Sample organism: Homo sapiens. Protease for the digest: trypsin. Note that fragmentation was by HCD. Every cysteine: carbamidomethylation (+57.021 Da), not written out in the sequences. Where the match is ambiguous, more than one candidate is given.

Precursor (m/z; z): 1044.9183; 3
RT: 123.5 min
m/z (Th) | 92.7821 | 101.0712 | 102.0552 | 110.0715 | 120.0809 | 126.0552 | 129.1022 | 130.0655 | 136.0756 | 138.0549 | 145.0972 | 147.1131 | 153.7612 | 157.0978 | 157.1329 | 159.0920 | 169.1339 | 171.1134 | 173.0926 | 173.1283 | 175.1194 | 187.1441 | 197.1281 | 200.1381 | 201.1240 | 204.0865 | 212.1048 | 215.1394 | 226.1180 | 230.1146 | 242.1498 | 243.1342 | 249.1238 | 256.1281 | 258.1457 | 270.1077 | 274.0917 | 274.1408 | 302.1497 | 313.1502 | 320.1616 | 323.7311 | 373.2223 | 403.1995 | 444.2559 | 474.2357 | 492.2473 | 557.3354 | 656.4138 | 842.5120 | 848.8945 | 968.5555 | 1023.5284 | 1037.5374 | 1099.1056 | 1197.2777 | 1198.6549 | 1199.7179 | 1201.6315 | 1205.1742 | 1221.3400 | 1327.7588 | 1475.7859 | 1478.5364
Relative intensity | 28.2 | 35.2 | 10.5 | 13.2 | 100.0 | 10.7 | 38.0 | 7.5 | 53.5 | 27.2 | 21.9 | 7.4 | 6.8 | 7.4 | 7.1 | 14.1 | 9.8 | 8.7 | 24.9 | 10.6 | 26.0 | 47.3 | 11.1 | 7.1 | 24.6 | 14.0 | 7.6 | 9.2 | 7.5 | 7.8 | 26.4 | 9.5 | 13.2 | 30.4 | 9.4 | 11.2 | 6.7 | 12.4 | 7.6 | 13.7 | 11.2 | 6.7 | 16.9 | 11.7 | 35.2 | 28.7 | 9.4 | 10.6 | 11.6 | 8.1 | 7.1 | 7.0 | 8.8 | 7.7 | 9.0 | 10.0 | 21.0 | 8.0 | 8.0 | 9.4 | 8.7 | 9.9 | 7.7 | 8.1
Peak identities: y1 = 175.12 | y3 = 373.22 | y4 = 444.26 | y5 = 557.34 | y6 = 656.41 | b2 = 173.09 | b3 = 274.14 | b5 = 492.25 | y19-NH3++ = 1099.11 | b3-H2O = 256.13 | b4-H2O = 403.20 | b5-H2O = 474.24 | a2 = 145.10 | int. ATF-H2O = 302.15 | int. ATF = 320.16 | imm(Q) = 101.07 | imm(E) = 102.06 | imm(F) = 120.08
ID: TATFAISILQQLEIEFKETQALVLAPTR via the M+1 peak, 0.45 / TATFAISILQQLEIEFKETQ[+0.9840]ALVLAPTR, 0.40 / something unlisted, 0.15
From protein: Eukaryotic initiation factor 4A-II (EIF4A2, Q14240)
Residues: 84-111
Taxon: Homo sapiens
Observed mass: 3131.733 Da (M+1 peak)